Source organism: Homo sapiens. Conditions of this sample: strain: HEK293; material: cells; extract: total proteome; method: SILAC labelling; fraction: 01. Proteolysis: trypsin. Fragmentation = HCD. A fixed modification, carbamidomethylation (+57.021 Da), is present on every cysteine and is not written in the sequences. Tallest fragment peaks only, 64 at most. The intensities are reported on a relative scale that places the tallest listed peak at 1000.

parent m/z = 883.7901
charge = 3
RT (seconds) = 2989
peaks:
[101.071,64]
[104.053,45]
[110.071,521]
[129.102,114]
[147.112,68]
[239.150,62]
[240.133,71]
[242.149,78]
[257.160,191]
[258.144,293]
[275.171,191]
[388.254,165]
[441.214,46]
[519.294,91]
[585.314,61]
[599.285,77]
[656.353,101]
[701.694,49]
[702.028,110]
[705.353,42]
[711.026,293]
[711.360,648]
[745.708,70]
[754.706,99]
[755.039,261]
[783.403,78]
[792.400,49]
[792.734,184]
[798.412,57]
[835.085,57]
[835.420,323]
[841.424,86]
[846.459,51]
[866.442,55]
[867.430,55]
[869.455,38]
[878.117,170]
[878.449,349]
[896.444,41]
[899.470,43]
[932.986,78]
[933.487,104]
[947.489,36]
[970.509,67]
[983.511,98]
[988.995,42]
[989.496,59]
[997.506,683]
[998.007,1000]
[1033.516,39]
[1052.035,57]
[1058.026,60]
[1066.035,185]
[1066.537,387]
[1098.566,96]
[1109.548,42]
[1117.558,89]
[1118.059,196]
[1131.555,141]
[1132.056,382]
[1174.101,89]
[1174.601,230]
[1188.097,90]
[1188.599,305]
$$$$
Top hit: RLWEAVSGAQPVGREEVEHMIQK
Estimated confidence: confident, 99%
Mass error: -0.3 ppm
Explained intensity: 55%
Protein: Zinc finger protein 346 (ZNF346, Q9UL40)
Taxon: Homo sapiens
Observed mass: 2648.348 Da
Residues the ladder does not order: R1-E4, V6-G8, P11-V17
Assignments: 101.071 immonium Q, 104.053 immonium M, 110.071 immonium H, 129.102 y1-H2O, 147.112 y1, 257.160 y2-H2O, 258.144 y2-NH3, 275.171 y2, 388.254 y3, 519.294 y4, 585.314 b4, 656.353 b5, 867.430 y7-NH3, 878.117 precursor-NH3+++, 878.449 precursor-NH3+++ isotope, 899.470 b8, 932.986 b17++, 933.487 b17++ isotope, 970.509 b9, 988.995 b18-NH3++, 989.496 b18-NH3++ isotope, 997.506 b18++, 998.007 b18++ isotope, 1066.035 b19++, 1066.537 b19++ isotope, 1098.566 b10, 1131.555 b20++, 1188.097 b21++